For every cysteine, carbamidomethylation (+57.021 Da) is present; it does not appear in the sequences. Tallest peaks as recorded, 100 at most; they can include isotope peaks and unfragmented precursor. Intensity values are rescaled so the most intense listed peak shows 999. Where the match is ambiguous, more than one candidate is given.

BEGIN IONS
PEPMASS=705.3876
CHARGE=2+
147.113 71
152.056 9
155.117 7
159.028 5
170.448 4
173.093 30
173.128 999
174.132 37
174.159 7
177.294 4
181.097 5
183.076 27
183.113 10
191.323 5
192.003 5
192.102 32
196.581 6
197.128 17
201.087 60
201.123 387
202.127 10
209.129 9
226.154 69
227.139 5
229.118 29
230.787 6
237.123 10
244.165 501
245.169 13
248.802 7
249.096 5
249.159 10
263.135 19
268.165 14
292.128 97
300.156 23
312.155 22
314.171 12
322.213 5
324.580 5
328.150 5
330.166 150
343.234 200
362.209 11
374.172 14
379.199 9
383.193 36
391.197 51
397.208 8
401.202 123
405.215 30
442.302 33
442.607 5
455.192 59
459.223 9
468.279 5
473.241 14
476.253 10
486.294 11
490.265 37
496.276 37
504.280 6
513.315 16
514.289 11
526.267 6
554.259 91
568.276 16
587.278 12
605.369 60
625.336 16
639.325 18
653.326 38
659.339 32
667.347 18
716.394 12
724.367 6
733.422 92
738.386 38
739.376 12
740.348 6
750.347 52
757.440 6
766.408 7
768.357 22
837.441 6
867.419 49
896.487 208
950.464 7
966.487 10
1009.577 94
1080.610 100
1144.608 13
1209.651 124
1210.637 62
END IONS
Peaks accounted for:
y1: 147.113
internal-EA-CO: 173.093
a2: 173.128
a2 iso1: 174.132
internal-EA-H2O: 183.076
b2-H2O: 183.113
internal-VP: 197.128
internal-EA: 201.087
b2: 201.123
b2 iso1: 202.127
y2-H2O: 226.154
y2-NH3: 227.139
internal-VE: 229.118
y2: 244.165
y2 iso1: 245.169
internal-YQ: 292.128
internal-VEA: 300.156
b3-H2O: 312.155
internal-EAL: 314.171
b3: 330.166
y3: 343.234
internal-YVV: 362.209
b4-H2O: 383.193
internal-QYV: 391.197
b4: 401.202
internal-LYQ: 405.215
y4: 442.302
internal-YQY: 455.192
internal-ALYQ: 476.253
a5: 486.294
internal-QYVV: 490.265
b5-H2O: 496.276
b5: 514.289
internal-YQYV: 554.259
internal-LYQY: 568.276
y5: 605.369
b6-H2O: 659.339
y6-NH3: 716.394
y6: 733.422
y7: 896.487
b8-H2O: 950.464
y8: 1009.577
y9: 1080.610
y10: 1209.651
Potential peptides:
* TVEALYQYVVPK, 99%
Modified residues: none
Monoisotopic mass: 1408.7602 Da
Matched intensity: 86%
Bonds covered: 10 of 11
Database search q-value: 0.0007
Neutral mass: 1408.761 Da
Order not fixed by the main ion series: T1-V2

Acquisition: The sample was obtained from Caenorhabditis elegans. Sample details: material: whole worm lysate, RNA bait pulldown; time: gravid adult; medium: NGM plates with E. coli HB101. Protease: trypsin. Tandem mass spectra were obtained on Q Exactive. Fragment m/z values are singly charged equivalents where a charge could be assigned, and as recorded otherwise.